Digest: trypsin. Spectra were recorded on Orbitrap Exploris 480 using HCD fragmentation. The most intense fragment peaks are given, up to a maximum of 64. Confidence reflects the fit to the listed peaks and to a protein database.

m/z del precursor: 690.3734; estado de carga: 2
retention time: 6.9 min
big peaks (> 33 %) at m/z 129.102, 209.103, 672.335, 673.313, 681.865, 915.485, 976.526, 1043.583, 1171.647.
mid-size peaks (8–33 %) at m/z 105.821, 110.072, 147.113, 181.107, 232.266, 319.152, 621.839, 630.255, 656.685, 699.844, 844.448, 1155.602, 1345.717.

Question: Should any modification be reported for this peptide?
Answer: No modification to report.

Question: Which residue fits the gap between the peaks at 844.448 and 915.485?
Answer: Taking the difference yields 71.037, in agreement with alanine (A), residue mass 71.037.

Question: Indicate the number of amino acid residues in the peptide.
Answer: 12 residues long.

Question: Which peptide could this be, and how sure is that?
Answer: HAQKAALQQQEK
Assignment confidence: 99%

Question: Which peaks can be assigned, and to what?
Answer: b2 (209.103), y9 (1043.583), y1-H2O (129.102), parent-NH3++ (681.865), y10 (1171.647), b9 (976.526), y8 (915.485), y7 (844.448), y11++ (621.839), imm. H (110.072), a2 (181.107), y1 (147.113), b3-H2O (319.152)

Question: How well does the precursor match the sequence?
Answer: Error +0.4 ppm vs. calculated m/z 690.3731.

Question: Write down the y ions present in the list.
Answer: y1, y7, y8, y9, y10 and y11.

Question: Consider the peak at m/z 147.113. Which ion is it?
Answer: m/z: 147.113 | Ion: y1 | Description: the last residue (K), charge 1+